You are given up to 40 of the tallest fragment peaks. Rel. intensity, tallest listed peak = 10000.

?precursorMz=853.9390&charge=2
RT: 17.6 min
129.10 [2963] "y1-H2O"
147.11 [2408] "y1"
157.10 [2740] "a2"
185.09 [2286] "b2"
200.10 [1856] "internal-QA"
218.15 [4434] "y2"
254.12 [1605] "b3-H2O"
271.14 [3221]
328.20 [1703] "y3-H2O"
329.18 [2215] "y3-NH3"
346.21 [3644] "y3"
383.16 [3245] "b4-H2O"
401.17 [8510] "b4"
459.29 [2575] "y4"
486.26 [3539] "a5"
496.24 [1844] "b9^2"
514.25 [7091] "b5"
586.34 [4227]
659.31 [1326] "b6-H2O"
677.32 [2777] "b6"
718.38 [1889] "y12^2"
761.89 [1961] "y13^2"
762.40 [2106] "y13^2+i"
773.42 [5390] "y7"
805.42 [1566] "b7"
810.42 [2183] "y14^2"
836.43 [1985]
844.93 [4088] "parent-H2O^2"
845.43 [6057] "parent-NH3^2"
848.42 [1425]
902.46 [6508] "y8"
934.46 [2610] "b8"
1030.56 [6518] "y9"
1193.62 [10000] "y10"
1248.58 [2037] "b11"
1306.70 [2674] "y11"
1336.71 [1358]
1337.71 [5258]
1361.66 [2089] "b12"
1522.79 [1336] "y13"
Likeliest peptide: SPSEIYKEGQEIQAK
Match confidence: 99%
Mods: none
Calculated mass: 1705.8523 Da
Share of listed intensity explained: 87%
Backbone bonds with an ion: 13 of 14
Protein: Small ribosomal subunit protein bS1 (rpsA, Q726F8)
Position in protein: 506-520
Order taken from the database: Q10-E11

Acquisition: Species in the dataset: Nitratidesulfovibrio vulgaris str. Hildenborough and Methanococcus maripaludis S2. Experimental condition: material: whole cells; medium: CCMA medium, anaerobic, 37 °C; time: stationary phase. The peptides come from proteins digested with trypsin. Setup: Orbitrap Exploris 480, HCD.